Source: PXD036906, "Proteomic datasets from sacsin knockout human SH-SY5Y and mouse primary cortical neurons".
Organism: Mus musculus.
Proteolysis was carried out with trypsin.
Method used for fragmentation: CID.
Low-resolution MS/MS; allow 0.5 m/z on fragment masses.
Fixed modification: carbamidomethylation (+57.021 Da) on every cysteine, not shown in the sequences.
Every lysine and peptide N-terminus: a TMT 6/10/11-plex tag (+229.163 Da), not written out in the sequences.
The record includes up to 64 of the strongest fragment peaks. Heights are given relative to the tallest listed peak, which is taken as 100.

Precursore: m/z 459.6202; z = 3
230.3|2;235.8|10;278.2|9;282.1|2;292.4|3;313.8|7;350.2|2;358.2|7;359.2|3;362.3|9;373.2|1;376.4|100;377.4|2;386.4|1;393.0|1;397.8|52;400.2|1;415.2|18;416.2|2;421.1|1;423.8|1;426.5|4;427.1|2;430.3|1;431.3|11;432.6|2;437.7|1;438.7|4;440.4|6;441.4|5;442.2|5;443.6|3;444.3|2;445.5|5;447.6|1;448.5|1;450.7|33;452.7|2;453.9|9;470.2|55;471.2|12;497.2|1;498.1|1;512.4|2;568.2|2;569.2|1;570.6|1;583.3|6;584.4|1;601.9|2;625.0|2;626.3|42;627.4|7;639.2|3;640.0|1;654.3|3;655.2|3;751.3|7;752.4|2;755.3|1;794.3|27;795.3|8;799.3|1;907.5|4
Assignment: EVPAPALPVVR, 0.99
PTMs: only the fixed ones
Formula: C61[13C]4H110N15[15N]O16
Share of listed intensity explained: 67%
Bonds covered: 5 of 10
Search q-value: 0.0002
Source protein: Ubiquitin carboxyl-terminal hydrolase 39 (Usp39, Q3TIX9)
Protein positions: 60-70
Organism: Mus musculus
Observed mass: 1375.839 Da
Stretches of unproven order: E1-P3, P8-R11
Annotation: 235.8 y4 2+ | 278.2 b3 2+ | 292.4 y5 2+ | 362.3 b5 2+ | 376.4 y7 2+ | 397.8 b6 2+ | 470.2 y4 | 471.2 y4 M+1 | 583.3 y5 | 584.4 y5 M+1 | 626.3 b4 | 627.4 b4 M+1 | 654.3 y6 | 751.3 y7 | 752.4 y7 M+1 | 794.3 b6 | 795.3 b6 M+1 | 907.5 b7